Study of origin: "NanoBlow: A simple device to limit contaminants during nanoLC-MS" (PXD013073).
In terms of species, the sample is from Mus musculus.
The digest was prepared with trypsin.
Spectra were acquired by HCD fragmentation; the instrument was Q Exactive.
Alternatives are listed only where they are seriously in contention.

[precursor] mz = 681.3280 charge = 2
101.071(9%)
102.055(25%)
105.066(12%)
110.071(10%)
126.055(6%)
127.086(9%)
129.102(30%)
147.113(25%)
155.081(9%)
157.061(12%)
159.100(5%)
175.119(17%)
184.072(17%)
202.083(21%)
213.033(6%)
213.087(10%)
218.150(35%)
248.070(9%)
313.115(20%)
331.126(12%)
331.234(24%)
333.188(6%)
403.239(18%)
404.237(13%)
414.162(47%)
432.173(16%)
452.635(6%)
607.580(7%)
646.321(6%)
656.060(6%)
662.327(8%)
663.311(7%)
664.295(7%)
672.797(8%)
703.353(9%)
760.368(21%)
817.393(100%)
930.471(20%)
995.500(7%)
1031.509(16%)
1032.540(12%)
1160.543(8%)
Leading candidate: [+57.0215]-GSETLGGGGGGAAGTR - more likely than not, 70%
Interpreted peaks: 175.119 = y1 +R, 333.188 = y3 +GT, 646.321 = y8, 703.353 = y9 +G, 760.368 = y10 +G, 817.393 = y11 +G, 930.471 = y12 +L, 1031.509 = y13 +T, 1160.543 = y14 +E, 202.083 = b2 +[+57.0215]-GS, 331.126 = b3 +E, 432.173 = b4 +T, 184.072 = b2-H2O, 313.115 = b3-H2O, 414.162 = b4-H2O, 102.055 = imm E